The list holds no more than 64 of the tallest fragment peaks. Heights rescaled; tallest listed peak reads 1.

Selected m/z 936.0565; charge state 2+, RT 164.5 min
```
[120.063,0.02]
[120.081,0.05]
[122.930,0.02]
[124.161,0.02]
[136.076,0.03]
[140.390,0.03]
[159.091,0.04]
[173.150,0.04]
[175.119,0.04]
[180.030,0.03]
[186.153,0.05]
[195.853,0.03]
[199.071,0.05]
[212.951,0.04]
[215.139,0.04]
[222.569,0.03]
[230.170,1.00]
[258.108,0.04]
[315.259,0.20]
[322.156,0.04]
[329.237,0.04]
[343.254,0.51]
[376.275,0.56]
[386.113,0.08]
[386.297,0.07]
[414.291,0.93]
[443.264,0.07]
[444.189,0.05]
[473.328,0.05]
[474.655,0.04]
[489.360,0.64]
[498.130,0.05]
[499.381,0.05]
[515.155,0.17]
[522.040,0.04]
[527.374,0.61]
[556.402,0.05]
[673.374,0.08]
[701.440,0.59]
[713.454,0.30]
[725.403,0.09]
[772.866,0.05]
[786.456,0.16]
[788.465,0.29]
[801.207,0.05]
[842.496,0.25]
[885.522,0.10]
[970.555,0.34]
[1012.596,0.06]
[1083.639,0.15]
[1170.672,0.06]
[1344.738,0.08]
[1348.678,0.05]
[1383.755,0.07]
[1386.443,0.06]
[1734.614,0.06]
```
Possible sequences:
* [+229.1629]-LAIWEQLSPDIK[+229.1629] - 0.99
Elemental formula: C82[13C]8H145N17[15N]2O23
Precursor error: +0.8 ppm
Explained intensity: 78%
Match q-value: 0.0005
From protein: Dehydrogenase/reductase SDR family member 9 (DHRS9, Q9BPW9)
Residues: 224-235
Measured neutral mass: 1870.098 Da
Peaks accounted for:
```
[120.063,0.02] (?)
[120.081,0.05] (?)
[122.930,0.02] (?)
[124.161,0.02] (?)
[136.076,0.03] (?)
[140.390,0.03] (?)
[159.091,0.04] (Imm-W)
[173.150,0.04] (?)
[175.119,0.04] (?)
[180.030,0.03] (?)
[186.153,0.05] (?)
[195.853,0.03] (?)
[199.071,0.05] (?)
[212.951,0.04] (?)
[215.139,0.04] (?)
[222.569,0.03] (?)
[230.170,1.00] (whole tag)
[258.108,0.04] (int. EQ)
[315.259,0.20] (a1)
[322.156,0.04] (?)
[329.237,0.04] (?)
[343.254,0.51] (b1)
[376.275,0.56] (y1)
[386.113,0.08] (?)
[386.297,0.07] (a2)
[414.291,0.93] (b2)
[443.264,0.07] (?)
[444.189,0.05] (int. WEQ)
[473.328,0.05] (?)
[474.655,0.04] (?)
[489.360,0.64] (y2)
[498.130,0.05] (?)
[499.381,0.05] (a3)
[515.155,0.17] (?)
[522.040,0.04] (?)
[527.374,0.61] (b3)
[556.402,0.05] (?)
[673.374,0.08] (?)
[701.440,0.59] (y4)
[713.454,0.30] (b4)
[725.403,0.09] (?)
[772.866,0.05] (?)
[786.456,0.16] (?)
[788.465,0.29] (y5)
[801.207,0.05] (?)
[842.496,0.25] (b5)
[885.522,0.10] (?)
[970.555,0.34] (b6)
[1012.596,0.06] (y7-17)
[1083.639,0.15] (b7)
[1170.672,0.06] (b8)
[1344.738,0.08] (y9)
[1348.678,0.05] (?)
[1383.755,0.07] (?)
[1386.443,0.06] (?)
[1734.614,0.06] (?)
```

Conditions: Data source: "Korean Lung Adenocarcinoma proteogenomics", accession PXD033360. Taxon: Homo sapiens. Experimental condition: material: lung tissue; clinical group: never-smoker lung adenocarcinoma without EGFR or ALK alteration; extract: tryptic peptides, high-pH reversed-phase fraction, global proteome; fraction: 12. The digestion used trypsin. Mass spectrometer Q Exactive, fragmentation HCD.